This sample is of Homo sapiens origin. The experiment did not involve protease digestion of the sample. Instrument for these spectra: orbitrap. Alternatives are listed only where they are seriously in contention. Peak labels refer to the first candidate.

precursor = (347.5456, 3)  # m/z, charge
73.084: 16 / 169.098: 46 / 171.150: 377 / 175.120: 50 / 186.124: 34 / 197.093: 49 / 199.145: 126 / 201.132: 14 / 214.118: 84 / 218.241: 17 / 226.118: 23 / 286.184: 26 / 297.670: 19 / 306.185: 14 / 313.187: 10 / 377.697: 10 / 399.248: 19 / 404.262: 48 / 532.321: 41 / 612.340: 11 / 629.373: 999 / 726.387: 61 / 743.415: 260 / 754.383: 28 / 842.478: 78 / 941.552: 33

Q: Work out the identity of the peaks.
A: 175.120 = y1+ +R | 404.262 = y3+ +TK | 532.321 = y4+ +Q | 629.373 = y5+ +P | 743.415 = y6+ +N | 842.478 = y7+ +V | 941.552 = y8+ +V | 199.145 = b2+ +VV | 286.184 = y2-NH3+ | 612.340 = y5-NH3+ | 306.185 = y5-H2O++ | 726.387 = y6-NH3+ | 171.150 = a2+ | 186.124 = int VN-CO | 214.118 = int VN | 226.118 = int PQ | 313.187 = int VVN

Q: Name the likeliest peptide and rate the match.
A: VVVNPQTKR
Confidence in the match: confident, 99%

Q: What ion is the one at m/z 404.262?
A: m/z 404.262 is labelled y3+, which refers to the last 3 residues (TKR), charge 1+.